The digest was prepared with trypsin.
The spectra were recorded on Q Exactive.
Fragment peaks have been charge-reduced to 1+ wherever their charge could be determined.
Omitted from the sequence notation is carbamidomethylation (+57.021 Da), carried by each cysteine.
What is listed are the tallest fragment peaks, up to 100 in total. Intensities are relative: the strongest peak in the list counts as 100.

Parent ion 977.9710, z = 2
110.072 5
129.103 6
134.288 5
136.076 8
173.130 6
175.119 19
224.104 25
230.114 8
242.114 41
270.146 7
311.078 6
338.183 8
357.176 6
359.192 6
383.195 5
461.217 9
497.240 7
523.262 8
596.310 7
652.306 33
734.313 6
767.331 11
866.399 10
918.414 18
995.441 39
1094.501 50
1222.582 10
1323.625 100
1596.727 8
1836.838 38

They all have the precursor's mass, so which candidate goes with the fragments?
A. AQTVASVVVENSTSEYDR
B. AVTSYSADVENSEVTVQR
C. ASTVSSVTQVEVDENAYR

C. Match counts for b and y ions: 1 for A, 3 for B and 11 for C.

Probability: 99%
Peak assignments: 1323.625 [y11] | 1094.501 [y9] | 242.114 [b3-H2O] | 995.441 [y8] | 652.306 [y5] | 175.119 [y1] | 767.331 [y6] | 1222.582 [y10] | 866.399 [y7] | 136.076 [immonium Y] | 230.114 [internal TQ] | 523.262 [y4] | 338.183 [y2] | 357.176 [internal QVE] | 359.192 [b4]